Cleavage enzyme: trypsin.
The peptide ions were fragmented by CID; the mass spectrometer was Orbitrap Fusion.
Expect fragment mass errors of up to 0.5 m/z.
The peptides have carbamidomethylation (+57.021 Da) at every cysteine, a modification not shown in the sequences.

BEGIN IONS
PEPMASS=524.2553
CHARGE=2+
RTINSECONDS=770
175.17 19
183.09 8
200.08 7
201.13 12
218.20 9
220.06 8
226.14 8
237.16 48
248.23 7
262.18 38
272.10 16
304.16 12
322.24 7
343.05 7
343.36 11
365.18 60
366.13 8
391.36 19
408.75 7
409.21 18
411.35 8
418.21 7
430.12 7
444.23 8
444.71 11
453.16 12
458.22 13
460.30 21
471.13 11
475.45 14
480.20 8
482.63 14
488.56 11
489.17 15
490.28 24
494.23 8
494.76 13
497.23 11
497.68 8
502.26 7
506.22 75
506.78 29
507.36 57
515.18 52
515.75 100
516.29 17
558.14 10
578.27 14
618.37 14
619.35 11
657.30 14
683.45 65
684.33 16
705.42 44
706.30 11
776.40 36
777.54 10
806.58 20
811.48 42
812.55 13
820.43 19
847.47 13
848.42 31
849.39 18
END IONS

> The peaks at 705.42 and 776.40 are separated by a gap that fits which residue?
The gap is 70.98, which matches alanine (A), residue mass 71.04.

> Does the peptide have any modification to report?
No.

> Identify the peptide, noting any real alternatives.
AAEASQVESR
P(correct): 99%
Other candidates: none

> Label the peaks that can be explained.
175.17 y1, 262.18 y2, 272.10 b3, 343.05 b4, 391.36 y3, 430.12 b5, 444.23 y8-H2O²⁺, 490.28 y4, 515.75 precursor-H2O²⁺, 618.37 y5, 657.30 b7, 705.42 y6, 706.30 y6 13C, 776.40 y7, 777.54 y7 13C

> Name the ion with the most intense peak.
m/z 515.75 is identified as precursor-H2O²⁺, representing the whole peptide after loss of water.

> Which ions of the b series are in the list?
b3, b4, b5 and b7.

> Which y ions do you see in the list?
y1, y2, y3, y4, y5, y6 and y7.

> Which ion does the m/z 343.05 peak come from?
The peak at m/z 343.05 is b4: the first 4 residues (AAEA), charge 1+.